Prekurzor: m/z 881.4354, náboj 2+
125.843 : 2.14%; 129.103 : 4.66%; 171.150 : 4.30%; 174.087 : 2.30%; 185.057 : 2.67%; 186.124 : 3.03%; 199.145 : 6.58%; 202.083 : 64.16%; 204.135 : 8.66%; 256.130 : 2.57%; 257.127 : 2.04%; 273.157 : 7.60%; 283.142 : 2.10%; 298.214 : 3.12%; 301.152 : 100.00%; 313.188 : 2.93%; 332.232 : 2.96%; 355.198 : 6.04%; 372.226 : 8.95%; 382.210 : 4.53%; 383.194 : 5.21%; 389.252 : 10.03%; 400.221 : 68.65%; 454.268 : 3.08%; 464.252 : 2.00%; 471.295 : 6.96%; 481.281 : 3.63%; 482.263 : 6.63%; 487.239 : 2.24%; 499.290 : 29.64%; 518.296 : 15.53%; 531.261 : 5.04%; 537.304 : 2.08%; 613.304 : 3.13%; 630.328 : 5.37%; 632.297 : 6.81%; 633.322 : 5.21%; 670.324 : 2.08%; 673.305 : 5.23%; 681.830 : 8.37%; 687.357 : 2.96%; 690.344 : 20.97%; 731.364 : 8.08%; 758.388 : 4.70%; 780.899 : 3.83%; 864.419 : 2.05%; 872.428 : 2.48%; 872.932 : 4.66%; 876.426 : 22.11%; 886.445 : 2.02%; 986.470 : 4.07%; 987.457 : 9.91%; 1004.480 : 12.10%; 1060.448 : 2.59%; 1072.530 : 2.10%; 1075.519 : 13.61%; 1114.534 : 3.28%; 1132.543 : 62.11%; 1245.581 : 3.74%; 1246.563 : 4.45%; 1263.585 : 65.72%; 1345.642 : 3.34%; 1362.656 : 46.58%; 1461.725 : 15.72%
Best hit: SNVVVMGAQWGDEGKGK [near certain, 99%]
Precursor mass error: +2.7 ppm
Bonds covered: 14 of 16
Taxon: Nitratidesulfovibrio vulgaris
Observed mass: 1760.856 Da
What each peak is: 129.103 = y1-H2O | 171.150 = int VV-CO | 174.087 = a2 | 185.057 = b2-NH3 | 186.124 = y2-H2O | 199.145 = int VV | 202.083 = b2 | 204.135 = y2 | 257.127 = int GAQ | 273.157 = a3 | 283.142 = b3-H2O | 298.214 = int VVV | 301.152 = b3 | 313.188 = int NVV | 332.232 = y3 | 372.226 = y4-NH3 | 382.210 = b4-H2O | 383.194 = b4-NH3 | 389.252 = y4 | 400.221 = b4 | 471.295 = a5 | 481.281 = b5-H2O | 482.263 = b5-NH3 | 499.290 = b5 | 518.296 = y5 | 613.304 = b6-NH3 | 630.328 = b6 | 632.297 = y12++ | 633.322 = y6 | 670.324 = b7-NH3 | 681.830 = y13++ | 687.357 = b7 | 690.344 = y7 | 731.364 = y14++ | 758.388 = b8 | 780.899 = y15++ | 872.428 = precursor-H2O++ | 872.932 = precursor-H2O++ iso1 | 876.426 = y8 | 886.445 = b9 | 986.470 = y9-H2O | 987.457 = y9-NH3 | 1004.480 = y9 | 1072.530 = b10 | 1075.519 = y10 | 1114.534 = y11-H2O | 1132.543 = y11 | 1245.581 = y12-H2O | 1246.563 = y12-NH3 | 1263.585 = y12 | 1362.656 = y13 | 1461.725 = y14

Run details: Organisms in this study: Nitratidesulfovibrio vulgaris str. Hildenborough and Methanococcus maripaludis S2. Conditions of this sample: material: whole cells; medium: CCMA medium, anaerobic, 37 °C; time: stationary phase. Cleaved with trypsin. The instrument in this experiment was Orbitrap Exploris 480; ions were fragmented by HCD.